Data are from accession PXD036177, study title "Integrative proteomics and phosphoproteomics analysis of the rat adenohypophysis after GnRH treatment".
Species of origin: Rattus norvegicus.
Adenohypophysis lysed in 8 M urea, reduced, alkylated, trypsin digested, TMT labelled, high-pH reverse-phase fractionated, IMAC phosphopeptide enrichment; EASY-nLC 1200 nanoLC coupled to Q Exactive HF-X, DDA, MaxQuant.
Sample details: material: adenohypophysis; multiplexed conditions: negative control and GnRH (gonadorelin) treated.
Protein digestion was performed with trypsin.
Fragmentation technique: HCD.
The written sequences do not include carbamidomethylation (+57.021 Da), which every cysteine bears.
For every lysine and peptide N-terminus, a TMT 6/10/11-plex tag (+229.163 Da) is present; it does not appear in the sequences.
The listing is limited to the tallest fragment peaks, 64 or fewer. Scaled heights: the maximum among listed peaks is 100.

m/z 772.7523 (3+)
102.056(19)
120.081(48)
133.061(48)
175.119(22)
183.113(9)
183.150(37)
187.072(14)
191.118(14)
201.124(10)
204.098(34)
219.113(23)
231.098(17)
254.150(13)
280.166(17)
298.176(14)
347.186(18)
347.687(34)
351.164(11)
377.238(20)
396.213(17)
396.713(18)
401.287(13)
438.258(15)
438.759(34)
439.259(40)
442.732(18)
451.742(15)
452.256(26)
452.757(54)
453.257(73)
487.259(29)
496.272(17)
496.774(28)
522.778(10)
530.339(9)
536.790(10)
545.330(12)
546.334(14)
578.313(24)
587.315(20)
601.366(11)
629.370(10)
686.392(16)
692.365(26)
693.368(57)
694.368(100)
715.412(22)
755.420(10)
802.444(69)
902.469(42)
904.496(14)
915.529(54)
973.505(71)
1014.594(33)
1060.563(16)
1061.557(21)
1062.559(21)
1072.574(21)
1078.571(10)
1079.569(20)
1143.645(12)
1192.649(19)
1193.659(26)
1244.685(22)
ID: IVEDSEAVTEVLSNAELLR - good
Elemental formula: C97[13C]4H171N24[15N]O36
Precursor error: -3.1 ppm
Bond coverage: 12 of 18
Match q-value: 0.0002
Species: Rattus norvegicus
Residues whose order the peaks leave open: I1-D4, S5-E6, A15-E16
Explained peaks:
175.12	y(1)
401.29	y(3)
601.37	y(5)
715.41	y(6)
802.44	y(7)
915.53	y(8)
1014.59	y(9)
1143.65	y(10)
1244.69	y(11)
686.39	b(4)
902.47	b(6)
973.51	b(7)
1072.57	b(8)
755.42	b(5)-H2O
102.06	immonium E